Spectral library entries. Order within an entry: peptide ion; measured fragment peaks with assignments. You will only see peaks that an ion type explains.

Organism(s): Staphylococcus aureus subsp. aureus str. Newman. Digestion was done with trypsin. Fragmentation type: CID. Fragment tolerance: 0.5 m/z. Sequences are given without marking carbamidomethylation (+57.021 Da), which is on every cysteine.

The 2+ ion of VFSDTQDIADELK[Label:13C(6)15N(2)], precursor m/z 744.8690
247.20 (8) (b2)
268.26 (4) (y2)
334.28 (3) (b3)
397.41 (6) (y3)
431.24 (5) (b4-H2O)
449.23 (3) (b4)
512.40 (16) (y4)
532.44 (3) (b5-H2O)
550.36 (3) (b5)
583.40 (32) (y5)
612.90 (37) (y11-H2O²⁺)
621.89 (12) (y11²⁺)
660.41 (6) (b6-H2O)
678.43 (7) (b6)
686.50 (8) (y12-H2O²⁺)
695.51 (20) (y12²⁺)
696.48 (13) (y6)
735.84 (47) (precursor-H2O²⁺)
775.42 (4) (b7-H2O)
793.46 (7) (b7)
811.61 (30) (y7)
888.60 (6) (b8-H2O)
906.46 (11) (b8)
922.62 (5) (y8-NH3)
939.53 (24) (y8)
959.63 (4) (b9-H2O)
977.56 (7) (b9)
1040.74 (22) (y9)
1074.61 (3) (b10-H2O)
1092.67 (6) (b10)
1155.74 (18) (y10)
1203.63 (6) (b11-H2O)
1221.70 (7) (b11)
1224.71 (15) (y11-H2O)
1242.70 (100) (y11)
1316.63 (5) (b12-H2O)
1334.77 (6) (b12)
Reliability: 99%

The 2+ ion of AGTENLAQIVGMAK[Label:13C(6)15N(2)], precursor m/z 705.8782
226.09 (4) (y2)
341.16 (4) (b4-H2O)
357.20 (5) (y3)
359.22 (4) (b4)
414.24 (31) (y4)
455.23 (5) (b5-H2O)
456.29 (8) (b5-NH3)
513.29 (25) (y5)
558.28 (4) (a6)
568.35 (17) (b6-H2O)
586.30 (15) (b6)
626.44 (19) (y6)
632.85 (15) (y12-H2O²⁺)
639.36 (9) (b7-H2O)
641.99 (5) (y12²⁺)
657.38 (8) (b7)
670.56 (4) (y13²⁺)
696.80 (43) (precursor-H2O²⁺)
737.47 (7) (y7-NH3)
754.48 (33) (y7)
767.45 (3) (b8-H2O)
768.52 (5) (b8-NH3)
785.48 (5) (b8)
825.52 (100) (y8)
880.59 (9) (b9-H2O)
898.53 (12) (b9)
938.58 (21) (y9)
979.59 (10) (b10-H2O)
997.54 (20) (b10)
1052.64 (27) (y10)
1054.63 (5) (b11)
1167.68 (5) (b12-H2O)
1181.65 (3) (y11)
1185.58 (7) (b12)
1256.67 (7) (b13)
Reliability: 99%

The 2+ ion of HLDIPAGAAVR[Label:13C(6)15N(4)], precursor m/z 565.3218
223.13 (9) (a2)
251.12 (29) (b2)
348.14 (15) (b3-H2O)
366.23 (16) (b3)
451.32 (10) (a4)
479.31 (44) (b4)
483.41 (4) (y5)
556.25 (69) (precursor-H2O²⁺)
651.42 (100) (y7)
652.45 (6) (y7 M+1)
764.51 (29) (y8)
879.53 (93) (y9)
880.33 (5) (y9 M+1)
992.66 (22) (y10)
Reliability: 99%

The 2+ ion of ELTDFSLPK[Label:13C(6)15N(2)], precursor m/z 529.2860
252.20 (74) (y2)
326.15 (21) (b3-H2O)
365.32 (27) (y3)
408.32 (58) (y7²⁺)
441.27 (42) (b4-H2O)
452.37 (77) (y4)
520.12 (100) (precursor-H2O²⁺)
599.44 (55) (y5)
714.51 (45) (y6)
788.54 (28) (b7-H2O)
815.55 (47) (y7)
Reliability: 99%

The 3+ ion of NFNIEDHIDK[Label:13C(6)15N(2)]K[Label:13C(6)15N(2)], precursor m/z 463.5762
234.13 (14) (a2)
262.07 (11) (b2)
291.25 (5) (y2)
386.25 (4) (y6²⁺)
406.42 (23) (y3)
407.23 (2) (y3 M+1)
450.76 (8) (y7²⁺)
507.21 (12) (y8²⁺)
549.76 (9) (b9²⁺)
564.25 (100) (y9²⁺)
637.74 (19) (y10²⁺)
Reliability: 99%

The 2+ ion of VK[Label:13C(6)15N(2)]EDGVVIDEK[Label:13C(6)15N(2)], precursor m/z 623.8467
236.10 (7) (b2)
266.10 (17) (y2-H2O)
284.12 (23) (y2)
365.20 (9) (b3)
381.24 (4) (y3-H2O)
399.26 (10) (y3)
480.26 (14) (b4)
512.28 (15) (y4)
537.32 (4) (b5)
574.17 (43) (y10²⁺)
608.34 (4) (a6)
611.52 (29) (y5)
614.59 (74) (precursor-H2O²⁺)
636.36 (10) (b6)
710.41 (6) (y6)
735.44 (10) (b7)
767.50 (31) (y7)
848.52 (16) (b8)
864.45 (9) (y8-H2O)
882.45 (33) (y8)
945.50 (5) (b9-H2O)
963.56 (81) (b9)
964.59 (6) (b9 M+1)
993.51 (12) (y9-H2O)
1011.54 (100) (y9)
1012.63 (9) (y9 M+1)
1092.63 (9) (b10)
Reliability: 99%